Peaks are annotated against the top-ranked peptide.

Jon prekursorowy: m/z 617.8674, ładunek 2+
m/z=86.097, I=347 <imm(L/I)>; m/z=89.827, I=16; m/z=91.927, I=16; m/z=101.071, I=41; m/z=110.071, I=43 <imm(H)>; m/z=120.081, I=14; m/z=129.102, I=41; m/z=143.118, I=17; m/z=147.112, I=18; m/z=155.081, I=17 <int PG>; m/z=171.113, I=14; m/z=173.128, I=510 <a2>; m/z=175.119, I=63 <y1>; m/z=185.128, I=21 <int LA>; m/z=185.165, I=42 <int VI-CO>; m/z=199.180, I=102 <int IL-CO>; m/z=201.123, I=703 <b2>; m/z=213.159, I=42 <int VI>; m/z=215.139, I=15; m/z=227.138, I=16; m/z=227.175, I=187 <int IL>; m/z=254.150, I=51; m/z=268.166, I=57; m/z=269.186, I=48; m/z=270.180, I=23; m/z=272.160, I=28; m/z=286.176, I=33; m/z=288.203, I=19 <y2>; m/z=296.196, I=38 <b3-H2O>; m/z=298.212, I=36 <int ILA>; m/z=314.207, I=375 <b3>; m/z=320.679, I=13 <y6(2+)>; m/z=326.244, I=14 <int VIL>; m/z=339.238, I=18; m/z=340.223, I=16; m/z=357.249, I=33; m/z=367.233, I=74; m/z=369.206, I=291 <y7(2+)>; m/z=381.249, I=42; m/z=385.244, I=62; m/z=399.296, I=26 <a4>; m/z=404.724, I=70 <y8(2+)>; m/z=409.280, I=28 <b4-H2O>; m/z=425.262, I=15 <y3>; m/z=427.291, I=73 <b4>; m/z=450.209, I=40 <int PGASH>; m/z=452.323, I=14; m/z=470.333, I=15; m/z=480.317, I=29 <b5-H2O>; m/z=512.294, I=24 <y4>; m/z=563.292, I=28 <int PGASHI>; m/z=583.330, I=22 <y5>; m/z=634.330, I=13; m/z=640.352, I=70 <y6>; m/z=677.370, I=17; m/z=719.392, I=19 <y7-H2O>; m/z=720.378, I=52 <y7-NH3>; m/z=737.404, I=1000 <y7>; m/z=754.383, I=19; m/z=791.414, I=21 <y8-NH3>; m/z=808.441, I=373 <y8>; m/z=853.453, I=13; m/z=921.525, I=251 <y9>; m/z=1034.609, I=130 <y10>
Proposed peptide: TVILAPGASHIR
Estimated probability: 0.99
Modifications: none
Precursor mass error: +0.7 ppm
Intensity explained: 87%
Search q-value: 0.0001
Protein's organism: Coprothermobacter proteolyticus
Stretches of unproven order: T1-V2

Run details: Sample details: organism: SEM1b microbial consortium (Ruminiclostridium thermocellum, Coprothermobacter proteolyticus, Methanothermobacter thermautotrophicus and others); material: cells from culture; medium: spruce cellulose medium; time: 13 h. Enzymatic digestion was performed using trypsin. Acquisition details: instrument Q Exactive, fragmentation HCD.